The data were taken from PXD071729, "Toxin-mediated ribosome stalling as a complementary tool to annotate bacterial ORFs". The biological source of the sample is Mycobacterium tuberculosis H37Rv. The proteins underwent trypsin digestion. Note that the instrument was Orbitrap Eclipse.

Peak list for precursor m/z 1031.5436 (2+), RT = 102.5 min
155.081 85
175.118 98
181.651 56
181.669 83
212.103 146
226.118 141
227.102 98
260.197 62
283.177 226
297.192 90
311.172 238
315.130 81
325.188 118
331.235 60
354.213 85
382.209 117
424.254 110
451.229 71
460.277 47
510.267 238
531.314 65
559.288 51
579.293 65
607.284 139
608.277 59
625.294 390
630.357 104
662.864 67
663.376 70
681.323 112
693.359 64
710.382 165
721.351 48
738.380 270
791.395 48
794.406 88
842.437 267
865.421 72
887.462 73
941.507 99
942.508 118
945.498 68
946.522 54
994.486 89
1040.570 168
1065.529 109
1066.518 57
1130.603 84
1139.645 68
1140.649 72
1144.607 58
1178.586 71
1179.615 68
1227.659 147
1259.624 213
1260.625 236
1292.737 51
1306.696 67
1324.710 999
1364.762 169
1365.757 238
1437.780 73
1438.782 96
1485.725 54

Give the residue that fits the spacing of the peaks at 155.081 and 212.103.
Observed 57.022, residue mass 57.021, matched to glycine (G).

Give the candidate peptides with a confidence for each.
1) PGGVAQDLPPNAATEIAEALK [almost certain, 99%]

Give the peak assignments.
y2+ = 260.197, y3+ = 331.235, y4+ = 460.277, y5+ = 531.314, y11+ = 1130.603, y12+ = 1227.659, y13+ = 1324.710, y13++ = 662.864, b2+ = 155.081, b3+ = 212.103, b4+ = 311.172, b5+ = 382.209, b6+ = 510.267, b7+ = 625.294, b8+ = 738.380, y13-H2O+ = 1306.696, y19-H2O++ = 945.498, b7-H2O+ = 607.284, b8-NH3+ = 721.351, a4+ = 283.177, a5+ = 354.213, a8+ = 710.382, int(AQD) = 315.130, int(PPNAA) = 451.229

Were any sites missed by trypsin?
No site was missed.